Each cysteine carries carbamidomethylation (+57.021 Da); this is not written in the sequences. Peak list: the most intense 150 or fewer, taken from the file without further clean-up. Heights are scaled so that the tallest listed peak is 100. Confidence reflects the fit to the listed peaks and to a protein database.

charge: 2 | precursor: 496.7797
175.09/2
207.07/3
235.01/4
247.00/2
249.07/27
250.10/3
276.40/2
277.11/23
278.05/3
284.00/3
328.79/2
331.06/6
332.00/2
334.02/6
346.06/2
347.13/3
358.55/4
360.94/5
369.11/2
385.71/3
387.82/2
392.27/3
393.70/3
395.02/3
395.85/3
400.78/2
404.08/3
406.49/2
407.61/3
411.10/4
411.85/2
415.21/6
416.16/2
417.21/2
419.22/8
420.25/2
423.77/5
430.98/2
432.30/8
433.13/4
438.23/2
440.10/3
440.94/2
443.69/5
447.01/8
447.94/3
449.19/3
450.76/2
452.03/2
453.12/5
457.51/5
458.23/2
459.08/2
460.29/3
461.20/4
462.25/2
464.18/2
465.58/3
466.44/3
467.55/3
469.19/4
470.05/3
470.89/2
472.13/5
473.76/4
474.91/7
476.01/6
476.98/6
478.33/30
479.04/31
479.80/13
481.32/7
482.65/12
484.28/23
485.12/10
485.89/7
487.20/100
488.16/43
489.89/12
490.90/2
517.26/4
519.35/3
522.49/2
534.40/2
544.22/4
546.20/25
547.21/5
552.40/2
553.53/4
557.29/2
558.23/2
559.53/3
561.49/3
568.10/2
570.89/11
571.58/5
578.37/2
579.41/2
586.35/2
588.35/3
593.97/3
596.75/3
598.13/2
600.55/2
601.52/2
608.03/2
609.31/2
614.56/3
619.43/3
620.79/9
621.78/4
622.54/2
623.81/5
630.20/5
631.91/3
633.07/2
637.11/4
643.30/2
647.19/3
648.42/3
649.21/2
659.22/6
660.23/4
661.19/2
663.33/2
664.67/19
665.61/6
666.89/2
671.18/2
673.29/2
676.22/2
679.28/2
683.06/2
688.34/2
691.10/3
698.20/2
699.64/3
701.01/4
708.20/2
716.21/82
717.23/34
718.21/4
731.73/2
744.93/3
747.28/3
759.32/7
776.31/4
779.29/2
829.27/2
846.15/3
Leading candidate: YLGINASVR, strong, 95%
Cleavages seen: 5 of 8 | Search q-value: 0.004 | Protein's organism: Ceratopteris richardii | Measured neutral mass: 991.545 Da
Fragment annotation: y1 175.09 | a2 249.07 | b2 277.11 | b3 334.02 | y4 432.30 | b4 447.01 | b4 isotope 447.94 | y5 546.20 | y5 isotope 547.21 | y7 716.21 | y7 isotope 717.23

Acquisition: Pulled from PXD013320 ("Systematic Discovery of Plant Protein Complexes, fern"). The analysed material came from Ceratopteris richardii. Sample conditions: run type: fraction series; material: frond extract; extract: native extract, size exclusion chromatography. The protein sample was treated with trypsin for digestion. Instrument = Orbitrap Fusion. Low-resolution MS/MS; allow 0.5 m/z on fragment masses.